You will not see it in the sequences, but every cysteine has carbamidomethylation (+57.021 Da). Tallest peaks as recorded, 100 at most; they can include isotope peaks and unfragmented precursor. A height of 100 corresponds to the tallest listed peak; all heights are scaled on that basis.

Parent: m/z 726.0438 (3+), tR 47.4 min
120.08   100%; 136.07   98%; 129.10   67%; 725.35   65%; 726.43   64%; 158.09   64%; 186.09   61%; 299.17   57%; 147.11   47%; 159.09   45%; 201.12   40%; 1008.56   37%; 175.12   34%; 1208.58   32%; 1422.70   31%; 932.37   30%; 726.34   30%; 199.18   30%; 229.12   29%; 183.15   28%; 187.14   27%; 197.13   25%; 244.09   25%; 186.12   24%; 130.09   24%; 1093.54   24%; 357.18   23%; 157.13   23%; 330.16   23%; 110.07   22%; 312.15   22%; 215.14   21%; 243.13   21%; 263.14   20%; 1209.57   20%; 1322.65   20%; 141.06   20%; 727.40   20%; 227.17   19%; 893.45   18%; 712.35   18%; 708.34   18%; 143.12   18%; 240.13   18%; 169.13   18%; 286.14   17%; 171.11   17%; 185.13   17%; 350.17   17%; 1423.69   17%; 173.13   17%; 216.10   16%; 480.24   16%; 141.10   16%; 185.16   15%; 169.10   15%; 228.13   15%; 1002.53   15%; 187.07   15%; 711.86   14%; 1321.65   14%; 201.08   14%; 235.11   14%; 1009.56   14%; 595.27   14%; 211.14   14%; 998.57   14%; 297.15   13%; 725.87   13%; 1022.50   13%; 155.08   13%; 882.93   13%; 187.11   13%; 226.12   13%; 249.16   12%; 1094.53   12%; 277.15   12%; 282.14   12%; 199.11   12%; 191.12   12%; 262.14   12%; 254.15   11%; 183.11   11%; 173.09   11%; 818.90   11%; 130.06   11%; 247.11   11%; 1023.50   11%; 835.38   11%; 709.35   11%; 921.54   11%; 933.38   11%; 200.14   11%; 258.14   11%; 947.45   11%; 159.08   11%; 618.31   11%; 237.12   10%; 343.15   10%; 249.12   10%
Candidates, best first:
1. NALLENVTLDAEGKIDFADK - 99%
Mass error: +1.7 ppm
Bonds covered: 14 of 19
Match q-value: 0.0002
Measured neutral mass: 2175.110 Da
Residues whose order the peaks leave open: N1-A2, E5-V7, G13-K14, F17-A18
Annotation: 120.08: immonium F; 129.10: y1-H2O+; 158.09: a2+; 186.09: b2+; 299.17: b3+; 147.11: y1+; 1208.58: y11+; 1422.70: y13+; 130.09: y1-NH3+; 1093.54: y10+; 357.18: int. LEN; 330.16: int. TLD; 312.15: int. TLD-H2O; 1322.65: b13-H2O+; 893.45: y8+; 708.34: y6+; 480.24: y4+; 711.86: y13++; 1321.65: y12+; 595.27: y5+; 1022.50: y9+; 882.93: y16++; 282.14: b3-NH3+; 262.14: y2+; 1023.50: y9+ isotope; 709.35: y6+ isotope

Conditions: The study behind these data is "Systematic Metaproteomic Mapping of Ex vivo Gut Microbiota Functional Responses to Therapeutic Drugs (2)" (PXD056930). Conditions of this sample: organism: human gut metagenome; material: feces (ex vivo cultured gut microbiota). Proteolytic enzyme: trypsin. The measurements used Orbitrap Exploris 480 as the mass spectrometer and HCD for fragmentation.